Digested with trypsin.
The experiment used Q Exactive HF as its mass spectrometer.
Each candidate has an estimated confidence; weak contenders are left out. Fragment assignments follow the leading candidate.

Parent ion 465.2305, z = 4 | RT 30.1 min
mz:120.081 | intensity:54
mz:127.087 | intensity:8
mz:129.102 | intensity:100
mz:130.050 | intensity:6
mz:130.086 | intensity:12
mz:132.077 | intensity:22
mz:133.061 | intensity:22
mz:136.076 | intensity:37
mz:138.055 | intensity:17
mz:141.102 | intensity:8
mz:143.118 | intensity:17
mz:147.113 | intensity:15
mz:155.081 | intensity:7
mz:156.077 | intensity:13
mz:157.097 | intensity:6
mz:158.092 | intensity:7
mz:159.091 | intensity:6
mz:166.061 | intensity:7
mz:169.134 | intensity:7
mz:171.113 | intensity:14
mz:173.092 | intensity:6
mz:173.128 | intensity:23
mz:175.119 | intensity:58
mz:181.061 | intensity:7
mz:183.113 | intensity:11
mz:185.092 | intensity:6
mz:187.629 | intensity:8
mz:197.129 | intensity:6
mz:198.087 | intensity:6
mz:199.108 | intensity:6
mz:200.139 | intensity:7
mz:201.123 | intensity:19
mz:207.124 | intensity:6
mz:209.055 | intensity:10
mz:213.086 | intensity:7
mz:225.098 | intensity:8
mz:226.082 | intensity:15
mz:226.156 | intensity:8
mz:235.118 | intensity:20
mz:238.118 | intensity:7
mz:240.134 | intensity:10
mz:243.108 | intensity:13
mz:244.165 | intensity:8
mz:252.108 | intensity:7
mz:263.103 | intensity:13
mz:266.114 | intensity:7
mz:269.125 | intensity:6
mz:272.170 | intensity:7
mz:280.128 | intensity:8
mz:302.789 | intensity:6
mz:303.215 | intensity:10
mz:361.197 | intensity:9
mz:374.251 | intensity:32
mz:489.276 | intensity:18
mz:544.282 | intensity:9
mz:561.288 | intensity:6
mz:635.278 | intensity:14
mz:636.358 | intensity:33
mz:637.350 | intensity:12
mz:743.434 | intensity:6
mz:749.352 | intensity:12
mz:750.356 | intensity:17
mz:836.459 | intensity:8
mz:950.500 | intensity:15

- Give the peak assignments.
  y1 at 175.119, imm. F at 120.081, y3 at 374.251, y4 at 489.276, y13-NH3 2+ at 750.356, y8 at 950.500, b2-NH3 at 226.082, b2 at 243.108, y2 at 303.215, y9 2+ at 544.282, y3 2+ at 187.629, b2-H2O at 225.098, y7 at 836.459, y1-NH3 at 158.092

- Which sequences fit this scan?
  1. NQVAM[+15.9949]NPHNTVFDAKR (99%)

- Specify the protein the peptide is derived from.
  Endoplasmic reticulum chaperone BIP (An07g09990, A0AAJ8BU10, Aspergillus niger), residues 55 to 70; it is shared, with other genes numbering 7.